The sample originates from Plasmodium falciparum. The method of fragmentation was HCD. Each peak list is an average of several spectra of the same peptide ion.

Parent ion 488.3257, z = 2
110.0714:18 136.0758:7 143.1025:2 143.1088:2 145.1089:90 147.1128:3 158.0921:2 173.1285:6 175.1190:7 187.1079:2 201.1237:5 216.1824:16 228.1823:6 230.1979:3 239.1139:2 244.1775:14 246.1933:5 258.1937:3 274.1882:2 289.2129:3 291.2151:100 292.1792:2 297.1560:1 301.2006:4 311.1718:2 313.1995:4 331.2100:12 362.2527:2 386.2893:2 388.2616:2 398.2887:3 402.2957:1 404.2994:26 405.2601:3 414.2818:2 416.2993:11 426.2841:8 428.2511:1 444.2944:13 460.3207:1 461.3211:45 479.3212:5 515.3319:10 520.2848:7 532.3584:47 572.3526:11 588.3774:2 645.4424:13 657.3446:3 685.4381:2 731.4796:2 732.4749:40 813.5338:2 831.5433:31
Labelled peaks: y1 +K[iTRAQ4plex] at 291.2151; y2 +L at 404.2994; y3 +G at 461.3211; y4 +A at 532.3584; y5 +L at 645.4424; y6 +S at 732.4749; b1 +[iTRAQ4plex]-V at 244.1775; b2 +S at 331.2100; b3 +L at 444.2944; b4 +A at 515.3319; b5 +G at 572.3526; b6 +L at 685.4381; y1-17 at 274.1882; y2-18 at 386.2893; b2-18 at 313.1995; b3-18 at 426.2841; a1 at 216.1824; a3 at 416.2993; prec-18^2 at 479.3212; internal SL-28 at 173.1285; internal SL at 201.1237; cleaved tag at 145.1089
What it could be:
1. [iTRAQ4plex]-VSLAGLK[iTRAQ4plex] (confidence 99%)
Modified residues: an iTRAQ 4-plex tag on the N-terminus and an iTRAQ 4-plex tag on K7 | Calculated mass: 974.6368 Da | Share of listed intensity explained: 78% | Cleavages seen: 6 of 6 | Residues whose order the peaks leave open: none